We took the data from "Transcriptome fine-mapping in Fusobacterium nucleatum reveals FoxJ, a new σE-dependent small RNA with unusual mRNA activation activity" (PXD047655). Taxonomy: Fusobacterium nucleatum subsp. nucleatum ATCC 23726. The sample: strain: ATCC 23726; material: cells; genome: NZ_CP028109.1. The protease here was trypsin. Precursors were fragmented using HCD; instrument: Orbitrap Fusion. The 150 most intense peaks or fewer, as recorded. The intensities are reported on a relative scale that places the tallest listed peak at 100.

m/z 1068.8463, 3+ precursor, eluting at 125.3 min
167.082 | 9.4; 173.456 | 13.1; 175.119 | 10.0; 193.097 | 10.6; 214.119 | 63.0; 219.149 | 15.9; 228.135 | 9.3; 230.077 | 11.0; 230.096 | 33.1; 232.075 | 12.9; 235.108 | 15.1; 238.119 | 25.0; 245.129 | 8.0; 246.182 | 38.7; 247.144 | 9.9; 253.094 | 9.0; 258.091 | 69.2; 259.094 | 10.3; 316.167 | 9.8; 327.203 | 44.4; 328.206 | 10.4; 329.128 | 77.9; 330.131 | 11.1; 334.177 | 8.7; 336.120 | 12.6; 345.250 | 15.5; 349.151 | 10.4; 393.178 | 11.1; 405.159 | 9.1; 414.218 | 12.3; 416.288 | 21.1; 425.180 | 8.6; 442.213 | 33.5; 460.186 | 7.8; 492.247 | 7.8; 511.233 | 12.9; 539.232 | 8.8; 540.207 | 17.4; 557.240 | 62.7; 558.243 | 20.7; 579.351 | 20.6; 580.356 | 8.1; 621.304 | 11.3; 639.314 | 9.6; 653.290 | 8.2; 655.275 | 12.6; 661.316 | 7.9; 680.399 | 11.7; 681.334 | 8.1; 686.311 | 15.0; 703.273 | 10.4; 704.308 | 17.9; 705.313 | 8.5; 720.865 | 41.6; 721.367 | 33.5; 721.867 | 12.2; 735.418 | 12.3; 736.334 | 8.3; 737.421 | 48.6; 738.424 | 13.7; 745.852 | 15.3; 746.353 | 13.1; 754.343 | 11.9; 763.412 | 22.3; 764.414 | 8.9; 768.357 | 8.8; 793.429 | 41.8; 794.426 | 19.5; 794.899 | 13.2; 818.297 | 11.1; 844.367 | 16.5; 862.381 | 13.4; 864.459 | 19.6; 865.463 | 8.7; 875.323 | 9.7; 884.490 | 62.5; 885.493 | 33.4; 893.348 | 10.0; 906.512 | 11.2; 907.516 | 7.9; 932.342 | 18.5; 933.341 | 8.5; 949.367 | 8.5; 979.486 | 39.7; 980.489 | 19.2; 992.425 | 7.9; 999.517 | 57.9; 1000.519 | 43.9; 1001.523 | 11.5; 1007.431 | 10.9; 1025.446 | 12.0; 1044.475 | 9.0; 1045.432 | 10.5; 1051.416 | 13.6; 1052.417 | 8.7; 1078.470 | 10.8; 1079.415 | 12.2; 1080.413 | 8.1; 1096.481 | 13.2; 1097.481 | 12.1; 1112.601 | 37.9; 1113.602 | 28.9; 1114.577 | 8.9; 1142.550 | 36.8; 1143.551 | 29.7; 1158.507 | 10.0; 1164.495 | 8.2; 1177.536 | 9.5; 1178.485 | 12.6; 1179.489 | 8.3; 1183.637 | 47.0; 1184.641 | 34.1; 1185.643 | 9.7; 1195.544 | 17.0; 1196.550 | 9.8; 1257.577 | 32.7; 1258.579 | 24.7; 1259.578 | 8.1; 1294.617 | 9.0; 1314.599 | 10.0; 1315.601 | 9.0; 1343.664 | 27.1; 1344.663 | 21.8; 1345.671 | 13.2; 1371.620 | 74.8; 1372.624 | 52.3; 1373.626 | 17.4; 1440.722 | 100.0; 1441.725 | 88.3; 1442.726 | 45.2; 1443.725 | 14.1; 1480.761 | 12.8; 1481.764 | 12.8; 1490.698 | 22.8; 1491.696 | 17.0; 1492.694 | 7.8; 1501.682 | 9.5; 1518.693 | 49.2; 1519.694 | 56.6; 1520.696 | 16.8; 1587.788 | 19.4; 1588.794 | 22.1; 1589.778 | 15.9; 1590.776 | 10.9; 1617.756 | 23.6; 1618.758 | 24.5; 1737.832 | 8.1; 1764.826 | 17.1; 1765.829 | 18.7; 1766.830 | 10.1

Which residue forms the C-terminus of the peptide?
Lysine, symbol K.

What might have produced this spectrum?
* VNLIGEHTDYN[Deamidated]GGFVFPC[Carbamidomethyl]ALDFGTYAVVK (very strong)

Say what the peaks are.
214.119,b2
219.149,internal FV-CO
228.135,internal NL
230.077,internal N[Deamidated]GG
230.096,internal PC[Carbamidomethyl]-CO
232.075,internal C[Carbamidomethyl]A
235.108,internal YA
245.129,internal FP
246.182,y2
247.144,internal FV
258.091,internal PC[Carbamidomethyl]
259.094,internal PC[Carbamidomethyl] M+1
327.203,b3
328.206,b3 M+1
329.128,internal PC[Carbamidomethyl]A
330.131,internal PC[Carbamidomethyl]A M+1
334.177,internal YAV
336.120,internal YN[Deamidated]G
345.250,y3
393.178,internal GTYA
405.159,internal FPC[Carbamidomethyl]
416.288,y4
425.180,internal GEHT
442.213,internal PC[Carbamidomethyl]AL
460.186,internal C[Carbamidomethyl]ALD
557.240,internal PC[Carbamidomethyl]ALD
558.243,internal PC[Carbamidomethyl]ALD M+1
579.351,y5
580.356,y5 M+1
680.399,y6
686.311,b13²⁺
704.308,internal PC[Carbamidomethyl]ALDF
705.313,internal PC[Carbamidomethyl]ALDF M+1
720.865,y13²⁺
721.367,y13²⁺ M+1
721.867,y13²⁺ M+2
735.418,a7
737.421,y7
738.424,y7 M+1
763.412,b7
764.414,b7 M+1
864.459,b8
865.463,b8 M+1
884.490,y8
885.493,y8 M+1
979.486,b9
980.489,b9 M+1
999.517,y9
1000.519,y9 M+1
1001.523,y9 M+2
1112.601,y10
1113.602,y10 M+1
1142.550,b10
1143.551,b10 M+1
1183.637,y11
1184.641,y11 M+1
1185.643,y11 M+2
1257.577,b11
1258.579,b11 M+1
1259.578,b11 M+2
1314.599,b12
1315.601,b12 M+1
1343.664,y12
1344.663,y12 M+1
1345.671,y12 M+2
1371.620,b13
1372.624,b13 M+1
1373.626,b13 M+2
1440.722,y13
1441.725,y13 M+1
1442.726,y13 M+2
1443.725,y13 M+3
1490.698,a14
1491.696,a14 M+1
1492.694,a14 M+2
1518.693,b14
1519.694,b14 M+1
1520.696,b14 M+2
1587.788,y14
1588.794,y14 M+1
1617.756,b15
1618.758,b15 M+1
1764.826,b16
1765.829,b16 M+1
1766.830,b16 M+2

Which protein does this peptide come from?
Galactokinase (galK, Q8RHD0), residues 28 to 56.

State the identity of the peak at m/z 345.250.
m/z 345.250 = y3; the last 3 residues (VVK), charge 1+.